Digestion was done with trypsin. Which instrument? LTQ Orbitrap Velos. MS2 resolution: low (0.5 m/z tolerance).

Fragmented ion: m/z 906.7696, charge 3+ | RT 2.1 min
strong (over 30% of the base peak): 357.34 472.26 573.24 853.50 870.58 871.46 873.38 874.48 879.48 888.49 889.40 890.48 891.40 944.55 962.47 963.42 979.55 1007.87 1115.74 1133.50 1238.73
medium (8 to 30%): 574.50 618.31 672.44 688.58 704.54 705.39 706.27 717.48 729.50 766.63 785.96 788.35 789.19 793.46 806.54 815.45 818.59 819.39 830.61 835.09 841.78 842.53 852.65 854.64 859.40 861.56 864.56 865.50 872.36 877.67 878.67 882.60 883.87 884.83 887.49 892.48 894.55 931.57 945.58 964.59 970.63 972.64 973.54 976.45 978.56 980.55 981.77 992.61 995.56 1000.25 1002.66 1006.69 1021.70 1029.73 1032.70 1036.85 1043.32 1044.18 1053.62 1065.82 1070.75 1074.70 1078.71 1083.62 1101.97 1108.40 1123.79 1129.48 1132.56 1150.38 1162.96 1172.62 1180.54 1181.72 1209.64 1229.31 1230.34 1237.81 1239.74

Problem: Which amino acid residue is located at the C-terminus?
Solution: It is lysine (K).

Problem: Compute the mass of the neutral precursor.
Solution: 2717.287 Da, where the mass equals 3 times (m/z − 1.00728).

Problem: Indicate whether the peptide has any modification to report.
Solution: Reportable modification: yes; oxidation on M13, carbamidomethylation on C18 and oxidation on M19.

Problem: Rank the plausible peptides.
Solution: SALQYASSVAGLM[Oxidation]ITTEC[Carbamidomethyl]M[Oxidation]VTDLPK
Est. probability: 0.99

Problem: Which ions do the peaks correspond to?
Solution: 889.40 -> b9-H2O+, 573.24 -> y5+, 357.34 -> y3+, 870.58 -> b17++, 890.48 -> b9-H2O+ iso1, 979.55 -> y8+, 472.26 -> y4+, 819.39 -> y7+, 1108.40 -> y9+, 980.55 -> y8+ iso1, 1209.64 -> y10+, 672.44 -> y6+, 1043.32 -> y19++, 785.96 -> y13++, 1078.71 -> y20++, 1181.72 -> b22++, 978.56 -> b10+, 842.53 -> y14++

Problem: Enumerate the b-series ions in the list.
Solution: b10, b17 and b22.